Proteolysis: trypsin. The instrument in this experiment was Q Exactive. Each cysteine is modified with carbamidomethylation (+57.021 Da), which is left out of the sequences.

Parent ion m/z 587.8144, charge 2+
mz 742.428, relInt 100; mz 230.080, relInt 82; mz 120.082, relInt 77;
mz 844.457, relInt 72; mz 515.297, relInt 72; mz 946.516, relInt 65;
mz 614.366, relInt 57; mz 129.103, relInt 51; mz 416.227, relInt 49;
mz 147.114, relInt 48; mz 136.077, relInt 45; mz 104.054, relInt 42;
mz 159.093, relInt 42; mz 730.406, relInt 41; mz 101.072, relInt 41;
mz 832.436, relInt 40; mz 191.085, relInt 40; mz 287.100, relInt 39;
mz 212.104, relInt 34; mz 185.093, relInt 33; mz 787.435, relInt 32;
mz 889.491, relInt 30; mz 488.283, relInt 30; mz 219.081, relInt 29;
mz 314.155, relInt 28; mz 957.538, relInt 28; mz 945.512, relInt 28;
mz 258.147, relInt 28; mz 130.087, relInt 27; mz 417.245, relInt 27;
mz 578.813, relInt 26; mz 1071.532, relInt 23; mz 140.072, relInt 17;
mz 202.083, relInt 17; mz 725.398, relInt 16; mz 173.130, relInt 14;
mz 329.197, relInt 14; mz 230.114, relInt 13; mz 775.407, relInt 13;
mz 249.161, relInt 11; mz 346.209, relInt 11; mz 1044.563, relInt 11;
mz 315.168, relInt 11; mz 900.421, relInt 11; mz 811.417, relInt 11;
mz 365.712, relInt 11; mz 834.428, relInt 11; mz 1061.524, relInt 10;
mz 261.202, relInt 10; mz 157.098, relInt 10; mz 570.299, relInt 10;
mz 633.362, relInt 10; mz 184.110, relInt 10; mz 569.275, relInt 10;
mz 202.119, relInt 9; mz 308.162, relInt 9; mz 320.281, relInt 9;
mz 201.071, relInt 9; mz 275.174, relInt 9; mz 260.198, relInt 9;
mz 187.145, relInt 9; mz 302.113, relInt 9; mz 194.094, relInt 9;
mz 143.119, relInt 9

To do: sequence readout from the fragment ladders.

The uncharged mass of the precursor at m/z 587.8144 (2+) is 1173.614 Da.

With water plus a proton (19.018) as the starting point, the y ladder from the C-terminus reads:
y1 147.114: +128.096 = K
y2 275.174: +128.060 = Q
y3 346.209: +71.035 = A
y4 417.245: +71.036 = A
y5 488.283: +71.038 = A
y7 775.407: +287.124 = a gap that could be M + R, or T + W
y8 832.436: +57.029 = G
y9 945.512: +113.076 = L/I
Intact peptide (MH+) less the final y ion: 229.11 = a gap that could be Q + T

These steps get as far as <gap 229.11>LG<gap 287.124>AAAQK, leaving the gaps open. I and L are not distinguished.

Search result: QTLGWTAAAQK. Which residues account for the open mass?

229.11: QT, 229.106 by calculation
287.124: WT, 287.127 by calculation
The whole peptide comes to 1173.614 Da, against 1173.614 measured.

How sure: confident, 99%
Fragment ions:
101.072: a1
129.103: y1-H2O
130.087: y1-NH3
147.114: y1
159.093: immonium W
202.119: a2
212.104: b2-H2O
230.114: b2
258.147: y2-NH3
275.174: y2
315.168: internal-TAAA
346.209: y3
417.245: y4
488.283: y5
569.275: b5-NH3
578.813: p-H2O^2
775.407: y7
811.417: b8-H2O
832.436: y8
945.512: y9
Another precursor seems to contribute: NDGFQVVSGPR/2 at m/z 588.29, with b2 230.080, b3 287.100, y4 416.227, y5 515.297, y6 614.366, y8 889.491, y9 946.516